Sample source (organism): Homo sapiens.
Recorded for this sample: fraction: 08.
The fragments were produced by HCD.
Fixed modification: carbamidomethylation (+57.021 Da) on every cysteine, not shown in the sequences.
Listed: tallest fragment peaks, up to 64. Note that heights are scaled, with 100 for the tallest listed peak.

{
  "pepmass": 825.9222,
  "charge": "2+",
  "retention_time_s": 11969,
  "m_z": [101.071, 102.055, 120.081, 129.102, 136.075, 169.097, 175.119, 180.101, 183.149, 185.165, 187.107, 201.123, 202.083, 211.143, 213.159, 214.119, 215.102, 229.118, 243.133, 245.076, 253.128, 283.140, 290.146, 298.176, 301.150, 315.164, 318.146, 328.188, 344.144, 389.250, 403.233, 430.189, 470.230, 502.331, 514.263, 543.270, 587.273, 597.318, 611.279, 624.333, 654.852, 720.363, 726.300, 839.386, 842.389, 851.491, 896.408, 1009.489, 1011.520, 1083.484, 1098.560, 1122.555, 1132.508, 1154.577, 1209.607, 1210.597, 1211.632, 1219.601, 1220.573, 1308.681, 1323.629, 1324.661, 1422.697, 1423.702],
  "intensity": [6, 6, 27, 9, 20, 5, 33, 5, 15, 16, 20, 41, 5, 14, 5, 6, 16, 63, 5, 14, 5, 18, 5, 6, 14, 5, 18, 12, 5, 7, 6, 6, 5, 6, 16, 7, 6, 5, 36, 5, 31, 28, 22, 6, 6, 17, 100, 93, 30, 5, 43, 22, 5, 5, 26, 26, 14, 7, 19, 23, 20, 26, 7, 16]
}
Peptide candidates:
  VEVNSILGIDSAYDR	firm, 99%
Modified residues: none; Chemical formula: C71H115N19O26; Mass error: +2.3 ppm; Source protein: UDP-glucose:glycoprotein glucosyltransferase 1 (UGGT1, Q9NYU2); Taxon: Homo sapiens; Precursor neutral mass: 1649.830 Da; Residues the ladder does not order: V1-E2, S5-I6, S11-Y13
Peak assignments: 175.119 is y1 +R; 290.146 is y2 +D; 611.279 is y5 +SAY; 726.300 is y6 +D; 839.386 is y7 +I; 896.408 is y8 +G; 1009.489 is y9 +L; 1209.607 is y11 +SI; 1323.629 is y12 +N; 1422.697 is y13 +V; 229.118 is b2 +VE; 328.188 is b3 +V; 624.333 is b6-H2O; 201.123 is a2; 202.083 is int NS; 214.119 is int VN; 283.140 is int VNS-H2O; 301.150 is int VNS; 315.164 is int NSI; 430.189 is int EVNS; 102.055 is imm E; 136.075 is imm Y